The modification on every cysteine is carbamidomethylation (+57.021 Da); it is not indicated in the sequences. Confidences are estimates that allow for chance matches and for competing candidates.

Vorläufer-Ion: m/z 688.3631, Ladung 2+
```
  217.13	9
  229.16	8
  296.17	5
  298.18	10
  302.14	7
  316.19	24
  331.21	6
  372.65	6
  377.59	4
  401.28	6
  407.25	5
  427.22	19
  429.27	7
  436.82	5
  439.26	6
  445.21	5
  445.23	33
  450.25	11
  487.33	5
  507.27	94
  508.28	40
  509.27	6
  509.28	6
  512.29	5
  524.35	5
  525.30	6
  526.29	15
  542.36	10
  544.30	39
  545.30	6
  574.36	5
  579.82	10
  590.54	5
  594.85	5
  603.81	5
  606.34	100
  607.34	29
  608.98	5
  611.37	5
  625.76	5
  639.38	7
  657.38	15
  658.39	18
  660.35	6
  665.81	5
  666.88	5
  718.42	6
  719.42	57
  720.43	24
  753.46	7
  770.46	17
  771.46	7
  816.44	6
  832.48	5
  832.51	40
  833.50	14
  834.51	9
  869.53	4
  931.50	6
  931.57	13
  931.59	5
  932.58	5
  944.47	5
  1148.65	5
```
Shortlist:
* DISEVLLVGGMSR	0.99
Modified residues: none
Calculated mass: 1374.7177 Da
Mass error: -4.4 ppm
Explained intensity: 72%
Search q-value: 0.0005
From protein: Import motor subunit, mitochondrial (SSC1, P0CS90)
Residues: 356-368
Species: Saccharomyces cerevisiae
Cleavage: one end was not made by the enzyme
Residues whose order the peaks leave open: D1-I2, G10-R13
Labelled peaks: 229.16 b2+, 298.18 b3-H2O+, 316.19 b3+, 427.22 b4-H2O+, 445.23 b4+, 450.25 y4+, 507.27 y5+, 508.28 y5+ 13C, 526.29 b5-H2O+, 544.30 b5+, 545.30 b5+ 13C, 574.36 y11++, 606.34 y6+, 607.34 y6+ 13C, 639.38 b6-H2O+, 657.38 b6+, 719.42 y7+, 720.43 y7+ 13C, 770.46 b7+, 771.46 b7+ 13C, 832.51 y8+, 833.50 y8+ 13C, 869.53 b8+, 931.57 y9+

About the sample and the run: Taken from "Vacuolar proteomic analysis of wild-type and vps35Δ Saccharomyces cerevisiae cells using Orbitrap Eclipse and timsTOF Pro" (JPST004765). Sample: Saccharomyces cerevisiae. Label-free proteomics of vacuoles isolated from wild-type and vps35Δ (retromer-deficient) Saccharomyces cerevisiae BY4741 cells harvested at stationary phase. The aim is to identify retromer cargoes that accumulate on vacuoles when retromer fails and that promote vacuolar membrane curvature linked to lipid droplet degradation. Conditions of this sample: strain: BY4741; material: isolated vacuoles; genotype: vps35 deletion; time: stationary phase. The protease used was trypsin. Fragments were measured at unit resolution, so match them within 0.5 m/z.